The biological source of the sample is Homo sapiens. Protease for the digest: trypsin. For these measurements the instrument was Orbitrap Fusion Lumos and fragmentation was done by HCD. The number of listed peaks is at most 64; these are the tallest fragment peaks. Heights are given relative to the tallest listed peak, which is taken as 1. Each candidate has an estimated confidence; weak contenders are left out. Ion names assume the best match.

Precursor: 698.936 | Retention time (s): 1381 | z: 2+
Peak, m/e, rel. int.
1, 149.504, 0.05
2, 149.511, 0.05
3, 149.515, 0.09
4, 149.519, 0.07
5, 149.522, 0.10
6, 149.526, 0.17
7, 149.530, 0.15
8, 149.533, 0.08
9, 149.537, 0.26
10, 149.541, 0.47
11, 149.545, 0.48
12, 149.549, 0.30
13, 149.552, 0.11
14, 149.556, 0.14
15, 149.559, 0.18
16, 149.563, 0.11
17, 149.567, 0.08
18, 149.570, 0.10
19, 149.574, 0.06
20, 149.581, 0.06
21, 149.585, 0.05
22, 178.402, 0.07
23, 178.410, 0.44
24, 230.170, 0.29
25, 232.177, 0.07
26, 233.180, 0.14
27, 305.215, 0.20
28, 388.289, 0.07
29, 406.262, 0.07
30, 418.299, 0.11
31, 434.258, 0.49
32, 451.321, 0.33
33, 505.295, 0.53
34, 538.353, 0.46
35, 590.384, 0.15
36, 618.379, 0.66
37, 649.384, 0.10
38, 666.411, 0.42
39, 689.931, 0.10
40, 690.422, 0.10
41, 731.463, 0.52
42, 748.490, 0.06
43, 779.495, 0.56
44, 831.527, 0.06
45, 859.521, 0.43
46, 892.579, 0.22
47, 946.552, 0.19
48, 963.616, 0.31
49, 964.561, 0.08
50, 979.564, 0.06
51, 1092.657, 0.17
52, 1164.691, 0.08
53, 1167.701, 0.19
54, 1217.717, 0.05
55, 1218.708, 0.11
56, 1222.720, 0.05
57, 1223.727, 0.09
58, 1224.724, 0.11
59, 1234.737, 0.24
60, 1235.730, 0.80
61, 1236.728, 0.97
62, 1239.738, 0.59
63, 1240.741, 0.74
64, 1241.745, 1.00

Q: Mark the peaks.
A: y1+ +K[TMTpro] (451.321); y2+ +S (538.353); y3+ +Q (666.411); y4+ +L (779.495); y5+ +I (892.579); y6+ +A (963.616); b1+ +[TMTpro]-E (434.258); b2+ +A (505.295); b3+ +I (618.379); b4+ +L (731.463); b5+ +Q (859.521); b6+ +S (946.552); y3-NH3+ (649.384); a1+ (406.262); a3+ (590.384); a5+ (831.527); prec-H2O++ (689.931); prec-NH3++ (690.422); intact tag (305.215)

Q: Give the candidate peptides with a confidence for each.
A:
* [TMTpro]-EAILQSK[TMTpro] | high

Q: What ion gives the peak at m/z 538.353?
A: m/z 538.353 is labelled y2+, which refers to the last 2 residues (SK), charge 1+.

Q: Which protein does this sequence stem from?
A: FYVE and coiled-coil domain-containing protein 1 (FYCO1, Q9BQS8), residues 699 to 705.